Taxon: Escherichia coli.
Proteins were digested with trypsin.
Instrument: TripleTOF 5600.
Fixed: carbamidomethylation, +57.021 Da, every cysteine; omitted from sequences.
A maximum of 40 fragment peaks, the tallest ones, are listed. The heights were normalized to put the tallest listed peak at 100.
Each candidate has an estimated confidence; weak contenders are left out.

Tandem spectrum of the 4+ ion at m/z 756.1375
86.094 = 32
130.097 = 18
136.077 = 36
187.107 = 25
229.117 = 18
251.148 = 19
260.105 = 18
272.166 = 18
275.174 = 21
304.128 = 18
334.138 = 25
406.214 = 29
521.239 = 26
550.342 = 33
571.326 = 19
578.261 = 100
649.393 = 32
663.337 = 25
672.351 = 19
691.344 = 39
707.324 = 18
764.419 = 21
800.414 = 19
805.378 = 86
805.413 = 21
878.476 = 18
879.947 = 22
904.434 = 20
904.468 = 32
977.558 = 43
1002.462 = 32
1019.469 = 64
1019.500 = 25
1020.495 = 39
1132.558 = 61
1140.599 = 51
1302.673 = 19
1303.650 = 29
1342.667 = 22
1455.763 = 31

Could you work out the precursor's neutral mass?
A neutral mass of 3020.521 Da follows from (m/z − 1.00728) × 4.

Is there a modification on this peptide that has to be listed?
None.

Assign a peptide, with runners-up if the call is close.
VSLIHVDVNYSDLYTGLIDVNLGDMQK, 99%

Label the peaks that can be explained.
275.174 = y2 +QK; 406.214 = y3 +M; 521.239 = y4 +D; 578.261 = y5 +G; 691.344 = y6 +L; 805.378 = y7 +N; 904.468 = y8 +V; 1019.469 = y9 +D; 1132.558 = y10 +I; 1302.673 = y12 +GL; 187.107 = b2 +VS; 550.342 = b5 +LIH; 649.393 = b6 +V; 764.419 = b7 +D; 977.558 = b9 +VN; 1140.599 = b10 +Y; 1342.667 = b12 +SD; 1455.763 = b13 +L; 1002.462 = y9-NH3; 879.947 = b16-H2O²⁺; 229.117 = int. DL; 251.148 = int. IH; 260.105 = int. MQ; 86.094 = L/I immonium; 136.077 = Y immonium

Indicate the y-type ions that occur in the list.
y2, y3, y4, y5, y6, y7, y8, y9, y10 and y12.

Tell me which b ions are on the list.
b2, b5, b6, b7, b9, b10, b12 and b13.

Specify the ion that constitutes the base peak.
The peak at m/z 578.261 belongs to y5, i.e. the last 5 residues (GDMQK), charge 1+.

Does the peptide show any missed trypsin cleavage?
None.